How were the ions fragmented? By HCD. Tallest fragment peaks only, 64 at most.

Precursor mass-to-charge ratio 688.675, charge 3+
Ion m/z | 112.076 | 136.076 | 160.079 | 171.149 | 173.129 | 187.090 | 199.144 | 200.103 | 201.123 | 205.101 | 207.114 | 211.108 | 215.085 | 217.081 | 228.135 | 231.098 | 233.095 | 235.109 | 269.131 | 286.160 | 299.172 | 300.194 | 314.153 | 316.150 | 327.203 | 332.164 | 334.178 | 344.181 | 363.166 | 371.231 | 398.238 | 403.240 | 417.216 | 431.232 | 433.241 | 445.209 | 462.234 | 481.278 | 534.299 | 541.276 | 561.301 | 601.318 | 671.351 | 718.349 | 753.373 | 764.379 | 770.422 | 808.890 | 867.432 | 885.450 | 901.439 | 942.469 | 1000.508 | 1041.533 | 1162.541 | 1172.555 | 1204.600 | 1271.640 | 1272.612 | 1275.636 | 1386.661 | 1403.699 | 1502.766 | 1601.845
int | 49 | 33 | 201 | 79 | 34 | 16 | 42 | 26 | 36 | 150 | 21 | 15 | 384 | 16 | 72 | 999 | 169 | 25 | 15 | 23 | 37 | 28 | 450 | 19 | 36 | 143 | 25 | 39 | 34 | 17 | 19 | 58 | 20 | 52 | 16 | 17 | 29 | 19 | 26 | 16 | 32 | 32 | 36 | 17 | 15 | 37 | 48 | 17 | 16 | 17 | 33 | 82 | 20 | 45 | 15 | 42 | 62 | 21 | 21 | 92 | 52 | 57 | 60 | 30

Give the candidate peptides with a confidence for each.
MTVVQAYVGDVHYKEIPD, high

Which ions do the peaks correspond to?
231.098 -> y(2), 314.153 -> b(3)-H2O, 215.085 -> b(2)-H2O, 233.095 -> b(2), 205.101 -> a(2), 332.164 -> b(3), 171.149 -> int. VV-CO, 228.135 -> int. VQ, 403.240 -> a(4), 431.232 -> b(4), 199.144 -> int. VV, 1172.555 -> y(10), 344.181 -> y(3), 299.172 -> int. VQA, 764.379 -> y(6), 327.203 -> int. VVQ, 201.123 -> int. TV, 173.129 -> int. TV-CO, 363.166 -> int. QAY, 901.439 -> y(7), 136.076 -> Y immonium, 601.318 -> y(5), 462.234 -> int. VQAY, 300.194 -> int. TVV, 200.103 -> int. QA, 235.109 -> int. AY, 334.178 -> int. AYV, 207.114 -> int. AY-CO, 1000.508 -> y(8), 398.238 -> int. VVQA, 371.231 -> int. KEI, 808.890 -> y(14)-NH3²⁺, 541.276 -> b(5)-H2O, 753.373 -> y(13)²⁺

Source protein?
Plasma membrane calcium-transporting ATPase 2 (ATP2B2, Q01814), residues 509 to 526.

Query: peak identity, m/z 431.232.
The ion observed at m/z 431.232 is b(4). It represents the first 4 residues (MTVV), charge 1+.

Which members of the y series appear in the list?
y2, y3, y5, y6, y7, y8, y10 and y13.

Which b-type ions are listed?
b2, b3 and b4.